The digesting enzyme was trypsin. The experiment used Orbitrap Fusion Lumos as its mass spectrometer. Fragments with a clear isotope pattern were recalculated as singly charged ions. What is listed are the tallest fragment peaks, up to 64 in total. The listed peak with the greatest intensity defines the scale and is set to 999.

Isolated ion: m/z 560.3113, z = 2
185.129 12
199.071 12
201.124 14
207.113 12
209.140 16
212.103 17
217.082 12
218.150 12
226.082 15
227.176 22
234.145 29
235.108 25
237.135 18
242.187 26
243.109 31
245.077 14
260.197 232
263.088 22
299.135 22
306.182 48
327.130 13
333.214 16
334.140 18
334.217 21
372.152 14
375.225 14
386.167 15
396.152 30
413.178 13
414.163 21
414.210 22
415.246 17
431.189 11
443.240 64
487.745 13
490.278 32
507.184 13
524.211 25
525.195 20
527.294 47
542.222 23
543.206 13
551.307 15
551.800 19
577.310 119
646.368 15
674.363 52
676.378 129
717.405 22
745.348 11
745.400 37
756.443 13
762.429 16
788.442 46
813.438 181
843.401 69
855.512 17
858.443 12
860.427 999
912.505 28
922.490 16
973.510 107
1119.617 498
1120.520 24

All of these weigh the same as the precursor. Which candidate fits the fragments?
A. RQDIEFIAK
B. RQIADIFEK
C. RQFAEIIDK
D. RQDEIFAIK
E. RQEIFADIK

Pick E, RQEIFADIK. Looking at matched b and y ions, we get 2 for A, 1 for B, 3 for C, 3 for D and 8 for E.

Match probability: 99%
Peaks accounted for:
ion	m/z
y2-H2O	242.187
y2	260.197
int FAD	334.140
y3	375.225
b3	414.210
b4	527.294
parent-H2O 2+	551.307
parent-NH3 2+	551.800
a5	646.368
b5	674.363
a6	717.405
b6	745.400
b7-NH3	843.401
b7	860.427
b8	973.510
parent	1119.617